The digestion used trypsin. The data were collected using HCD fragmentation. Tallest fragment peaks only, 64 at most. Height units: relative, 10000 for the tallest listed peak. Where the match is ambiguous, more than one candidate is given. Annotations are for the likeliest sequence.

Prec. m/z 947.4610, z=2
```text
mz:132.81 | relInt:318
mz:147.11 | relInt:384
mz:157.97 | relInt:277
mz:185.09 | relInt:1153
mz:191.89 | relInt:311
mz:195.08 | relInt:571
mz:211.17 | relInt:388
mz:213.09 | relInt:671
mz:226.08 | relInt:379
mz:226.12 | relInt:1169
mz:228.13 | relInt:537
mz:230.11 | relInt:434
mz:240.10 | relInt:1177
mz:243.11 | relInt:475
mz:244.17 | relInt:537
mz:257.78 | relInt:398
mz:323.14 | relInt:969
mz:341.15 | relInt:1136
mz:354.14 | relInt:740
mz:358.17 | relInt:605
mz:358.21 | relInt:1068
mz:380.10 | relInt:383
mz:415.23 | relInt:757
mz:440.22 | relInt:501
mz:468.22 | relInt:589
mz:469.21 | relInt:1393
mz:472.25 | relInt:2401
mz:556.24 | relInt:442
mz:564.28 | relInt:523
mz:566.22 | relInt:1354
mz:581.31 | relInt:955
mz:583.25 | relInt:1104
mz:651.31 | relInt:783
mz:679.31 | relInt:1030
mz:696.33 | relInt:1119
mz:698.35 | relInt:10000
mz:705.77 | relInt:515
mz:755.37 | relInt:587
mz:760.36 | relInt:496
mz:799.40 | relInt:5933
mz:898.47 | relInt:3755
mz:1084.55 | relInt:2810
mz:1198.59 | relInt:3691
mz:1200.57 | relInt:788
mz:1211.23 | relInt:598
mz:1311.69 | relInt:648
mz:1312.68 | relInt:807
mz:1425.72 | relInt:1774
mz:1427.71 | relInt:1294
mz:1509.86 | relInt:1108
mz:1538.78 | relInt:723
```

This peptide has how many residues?
18 amino acid residues.

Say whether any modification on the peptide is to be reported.
No, nothing to report.

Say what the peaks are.
698.35 (y8), 799.40 (y9), 898.47 (y10), 1198.59 (y12), 1084.55 (y11), 472.25 (y6), 1425.72 (y14), 469.21 (b4), 566.22 (b5-NH3), 226.12 (PQ internal), 185.09 (a2), 341.15 (b3), 696.33 (b6), 583.25 (b5), 358.21 (y4), 679.31 (b6-NH3), 323.14 (b3-H2O), 581.31 (PQQNI internal), 1312.68 (y13 isotope), 415.23 (y5), 213.09 (b2), 1311.69 (y13), 468.22 (PQQN internal), 195.08 (b2-H2O), 228.13 (NI internal), 244.17 (y2), 243.11 (QN internal), 147.11 (y1)

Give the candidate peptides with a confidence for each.
DPQQNINWVTPEGGGGPK - 99%

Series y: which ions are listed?
y1, y2, y4, y5, y6, y8, y9, y10, y11, y12, y13 and y14.